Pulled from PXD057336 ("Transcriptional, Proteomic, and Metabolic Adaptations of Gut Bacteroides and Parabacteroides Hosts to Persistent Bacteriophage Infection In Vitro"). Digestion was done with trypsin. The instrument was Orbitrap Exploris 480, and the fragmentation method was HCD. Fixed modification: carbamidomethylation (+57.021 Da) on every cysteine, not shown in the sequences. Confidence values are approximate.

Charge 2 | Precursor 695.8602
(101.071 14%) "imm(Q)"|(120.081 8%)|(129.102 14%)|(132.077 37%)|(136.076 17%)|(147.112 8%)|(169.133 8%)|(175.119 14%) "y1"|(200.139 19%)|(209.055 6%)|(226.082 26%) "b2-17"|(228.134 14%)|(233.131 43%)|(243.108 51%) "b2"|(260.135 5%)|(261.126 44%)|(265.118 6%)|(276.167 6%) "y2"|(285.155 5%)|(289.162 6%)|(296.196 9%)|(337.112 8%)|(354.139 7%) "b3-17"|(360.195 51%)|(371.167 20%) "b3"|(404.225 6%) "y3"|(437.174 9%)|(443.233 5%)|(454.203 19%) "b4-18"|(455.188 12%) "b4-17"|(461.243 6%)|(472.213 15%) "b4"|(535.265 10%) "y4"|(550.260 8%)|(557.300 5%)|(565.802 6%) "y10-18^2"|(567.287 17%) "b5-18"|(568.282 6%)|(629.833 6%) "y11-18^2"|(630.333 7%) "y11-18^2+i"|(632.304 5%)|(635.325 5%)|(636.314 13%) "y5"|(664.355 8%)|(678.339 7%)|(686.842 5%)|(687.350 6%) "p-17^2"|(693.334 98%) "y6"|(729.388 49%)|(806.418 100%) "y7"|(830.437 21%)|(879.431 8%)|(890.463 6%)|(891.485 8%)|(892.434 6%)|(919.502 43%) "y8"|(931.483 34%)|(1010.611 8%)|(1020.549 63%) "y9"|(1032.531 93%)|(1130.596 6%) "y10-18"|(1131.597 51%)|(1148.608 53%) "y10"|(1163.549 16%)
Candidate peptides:
  NQQTILGTMQTR (0.99)
PTMs: none
Mass error: +1.7 ppm
Explained intensity: 48%
Bond coverage: 10 of 11
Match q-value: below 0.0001
Precursor neutral mass: 1389.706 Da
Residues whose order the peaks leave open: N1-Q2
Further peaks fit a co-eluting peptide: M(ox)LVTTTPTIEGGR (2+), giving 261.13 = b2, 289.16 = y3, 360.20 = b3, 461.24 = b4, 729.39 = y7, 830.44 = y8, 931.48 = y9, 1032.53 = y10, 1131.60 = y11